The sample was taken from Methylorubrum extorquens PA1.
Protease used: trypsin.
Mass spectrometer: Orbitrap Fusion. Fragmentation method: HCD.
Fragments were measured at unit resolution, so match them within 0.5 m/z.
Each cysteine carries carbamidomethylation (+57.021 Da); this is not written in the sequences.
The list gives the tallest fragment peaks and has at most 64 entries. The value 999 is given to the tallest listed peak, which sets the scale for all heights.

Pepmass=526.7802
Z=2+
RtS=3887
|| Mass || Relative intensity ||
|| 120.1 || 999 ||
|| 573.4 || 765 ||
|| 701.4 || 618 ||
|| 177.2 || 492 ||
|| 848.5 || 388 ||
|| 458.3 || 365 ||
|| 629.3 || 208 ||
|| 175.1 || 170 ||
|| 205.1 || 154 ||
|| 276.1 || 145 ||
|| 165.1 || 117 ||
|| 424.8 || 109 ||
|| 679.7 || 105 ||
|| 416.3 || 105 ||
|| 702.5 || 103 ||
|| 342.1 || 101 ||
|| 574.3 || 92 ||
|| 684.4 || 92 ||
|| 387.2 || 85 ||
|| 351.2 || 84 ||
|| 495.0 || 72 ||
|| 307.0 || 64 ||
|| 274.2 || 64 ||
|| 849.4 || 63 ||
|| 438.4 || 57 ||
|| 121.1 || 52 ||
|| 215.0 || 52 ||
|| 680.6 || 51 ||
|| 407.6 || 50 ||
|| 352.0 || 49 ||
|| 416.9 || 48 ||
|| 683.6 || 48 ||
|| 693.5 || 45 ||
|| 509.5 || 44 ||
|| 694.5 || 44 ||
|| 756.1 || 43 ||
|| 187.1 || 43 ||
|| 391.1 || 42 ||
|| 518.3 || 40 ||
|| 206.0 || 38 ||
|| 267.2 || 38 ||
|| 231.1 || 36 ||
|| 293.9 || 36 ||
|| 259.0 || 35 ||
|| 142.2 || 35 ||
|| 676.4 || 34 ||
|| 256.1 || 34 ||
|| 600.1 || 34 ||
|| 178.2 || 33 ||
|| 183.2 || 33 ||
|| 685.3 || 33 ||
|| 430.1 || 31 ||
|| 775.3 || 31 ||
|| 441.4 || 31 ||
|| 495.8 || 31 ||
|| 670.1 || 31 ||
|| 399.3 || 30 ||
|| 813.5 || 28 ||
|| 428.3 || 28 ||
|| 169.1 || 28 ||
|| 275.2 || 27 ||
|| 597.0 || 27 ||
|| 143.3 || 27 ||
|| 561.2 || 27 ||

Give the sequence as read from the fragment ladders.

The precursor appears at m/z 526.7802 with charge 2+; its neutral mass is 1051.546 Da.

y ions read from the C-terminal end; the starting point is water plus a proton (19.018):
y1 175.1: +156.1 = R
y2 274.2: +99.1 = V
y3 387.2: +113.0 = L/I
y4 458.3: +71.1 = A
y5 573.4: +115.1 = D
y6 701.4: +128.0 = K/Q
y7 848.5: +147.1 = F
Step from the final y ion to the whole peptide (MH+): 204.1 = a gap, perhaps F + G, or G + M(+15.99)

That gives [204.1 Da]F(K/Q)DALVR; these steps do not settle the rest. L is written for L/I.

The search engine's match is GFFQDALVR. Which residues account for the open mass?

GF weighs 204.090, for the gap of 204.1.
Calculated mass 1051.545 Da; observed 1051.546 Da.

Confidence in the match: confident, 99%
Fragment assignments: 120.1 -> imm F, 175.1 -> y1, 177.2 -> a2, 187.1 -> b2-H2O, 205.1 -> b2, 274.2 -> y2, 351.2 -> y6^2, 387.2 -> y3, 424.8 -> y7^2, 441.4 -> y4-NH3, 458.3 -> y4, 573.4 -> y5, 574.3 -> y5 M+1, 684.4 -> y6-NH3, 685.3 -> y6-NH3 M+1, 701.4 -> y6, 702.5 -> y6 M+1, 848.5 -> y7, 849.4 -> y7 M+1